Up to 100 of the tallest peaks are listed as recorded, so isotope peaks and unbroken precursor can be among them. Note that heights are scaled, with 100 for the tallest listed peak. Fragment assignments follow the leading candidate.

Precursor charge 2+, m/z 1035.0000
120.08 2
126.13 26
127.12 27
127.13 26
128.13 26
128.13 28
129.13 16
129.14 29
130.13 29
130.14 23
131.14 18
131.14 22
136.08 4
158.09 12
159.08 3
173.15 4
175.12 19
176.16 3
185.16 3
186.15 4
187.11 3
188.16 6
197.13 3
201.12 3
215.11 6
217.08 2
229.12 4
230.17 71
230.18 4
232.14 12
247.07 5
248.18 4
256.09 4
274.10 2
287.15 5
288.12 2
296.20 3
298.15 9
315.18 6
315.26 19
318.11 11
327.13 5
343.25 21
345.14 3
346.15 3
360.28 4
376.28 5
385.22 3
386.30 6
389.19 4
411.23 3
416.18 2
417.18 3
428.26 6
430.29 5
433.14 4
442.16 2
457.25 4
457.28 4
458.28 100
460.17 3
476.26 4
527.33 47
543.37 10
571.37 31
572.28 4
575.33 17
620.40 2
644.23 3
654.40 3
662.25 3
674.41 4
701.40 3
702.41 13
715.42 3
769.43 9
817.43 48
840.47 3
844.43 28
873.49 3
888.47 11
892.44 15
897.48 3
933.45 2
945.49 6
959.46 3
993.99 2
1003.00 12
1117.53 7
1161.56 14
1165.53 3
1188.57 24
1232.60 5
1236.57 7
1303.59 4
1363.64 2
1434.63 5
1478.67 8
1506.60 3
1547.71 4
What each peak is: y1 = 175.12 | y2 = 232.14 | y4 = 476.26 | y5 = 575.33 | b1 = 343.25 | b2 = 458.28 | b3 = 571.37 | b4 = 702.41 | b5 = 817.43 | b6 = 888.47 | b7 = 945.49 | b9 = 1161.56 | b10 = 1232.60 | y1-NH3 = 158.09 | y2-NH3 = 215.11 | y3-NH3 = 346.15 | y8-CH4SO = 844.43 | y9-CH4SO = 959.46 | y11-CH4SO = 1117.53 | y12-CH4SO = 1188.57 | y13-CH4SO = 1303.59 | y14-CH4SO = 1434.63 | y15-CH4SO = 1547.71 | a1 = 315.26 | a2 = 430.29 | a3 = 543.37 | a4 = 674.41 | prec-CH4SO++ = 1003.00 | internal GT = 159.08 | internal DL-CO = 201.12 | internal TD = 217.08 | internal DL = 229.12 | internal MD = 247.07 | internal GTD-H2O = 256.09 | internal GTD = 274.10 | internal TDA = 288.12 | internal MDA = 318.11 | internal DAGT = 345.14 | intact tag = 230.17 | reporter ion = 126.13 | reporter ion = 127.12 | reporter ion = 127.13 | reporter ion = 128.13 | reporter ion = 128.13 | reporter ion = 129.13 | reporter ion = 129.14 | reporter ion = 130.13 | reporter ion = 130.14 | reporter ion = 131.14 | reporter ion = 131.14
What it could be:
#1 (+229.16)-LDLMDAGTDAM(+15.99)DVLMGR - 0.99
Formula: C82[13C]4H146N21[15N]O30S3
From protein: Dynamin-1-like protein (Dnm1l, O35303)
Position in protein: 230-246
Organism: Rattus norvegicus
Order not fixed by the main ion series: T8-D9, M11-D12, L14-M15

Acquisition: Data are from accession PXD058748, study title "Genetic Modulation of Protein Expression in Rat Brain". The sample under study is from Rattus norvegicus. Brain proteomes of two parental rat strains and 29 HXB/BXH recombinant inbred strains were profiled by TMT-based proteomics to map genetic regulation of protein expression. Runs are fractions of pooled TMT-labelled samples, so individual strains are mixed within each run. Conditions of this sample: material: whole brain. The digesting enzyme was trypsin. The instrument in this experiment was Orbitrap Fusion; ions were fragmented by HCD.